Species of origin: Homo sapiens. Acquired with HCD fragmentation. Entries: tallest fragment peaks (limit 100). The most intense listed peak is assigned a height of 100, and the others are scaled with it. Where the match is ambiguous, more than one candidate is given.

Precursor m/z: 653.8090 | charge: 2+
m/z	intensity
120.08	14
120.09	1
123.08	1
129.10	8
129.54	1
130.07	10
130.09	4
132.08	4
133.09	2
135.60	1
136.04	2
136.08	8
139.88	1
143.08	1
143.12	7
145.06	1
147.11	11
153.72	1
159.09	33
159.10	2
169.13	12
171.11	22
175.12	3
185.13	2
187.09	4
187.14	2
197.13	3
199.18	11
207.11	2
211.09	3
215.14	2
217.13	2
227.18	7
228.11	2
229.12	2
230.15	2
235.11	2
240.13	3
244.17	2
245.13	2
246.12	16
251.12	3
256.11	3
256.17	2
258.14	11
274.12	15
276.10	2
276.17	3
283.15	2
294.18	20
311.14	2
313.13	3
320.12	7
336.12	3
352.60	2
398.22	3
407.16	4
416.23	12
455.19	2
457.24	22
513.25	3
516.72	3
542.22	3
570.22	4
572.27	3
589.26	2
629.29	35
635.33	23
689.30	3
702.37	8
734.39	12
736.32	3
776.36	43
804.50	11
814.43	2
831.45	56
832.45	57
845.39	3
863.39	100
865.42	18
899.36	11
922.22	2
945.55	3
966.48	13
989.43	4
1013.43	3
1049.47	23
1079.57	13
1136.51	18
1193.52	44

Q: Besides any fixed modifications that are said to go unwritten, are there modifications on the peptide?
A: No, none to report.

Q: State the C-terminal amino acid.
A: Lysine (K)

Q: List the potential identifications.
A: LGSWSFGDYFK - very high, 99%

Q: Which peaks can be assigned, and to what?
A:
mz,ion
147.11,y1+
294.18,y2+
457.24,y3+
572.27,y4+
629.29,y5+
776.36,y6+
863.39,y7+
1049.47,y8+
1136.51,y9+
1193.52,y10+
171.11,b2+
258.14,b3+
1013.43,b9+
129.10,y1-H2O+
130.09,y1-NH3+
276.17,y2-H2O+
516.72,y8-NH3++
240.13,b3-H2O+
513.25,b5-H2O+
143.12,a2+
230.15,a3+
145.06,internal-GS
207.11,internal-SF-CO
235.11,internal-SF
246.12,internal-SW-CO
256.11,internal-SW-H2O
274.12,internal-SW
311.14,internal-YF
320.12,internal-FGD
336.12,internal-GDY
407.16,internal-SFGD
120.08,imm(F)
136.08,imm(Y)
159.09,imm(W)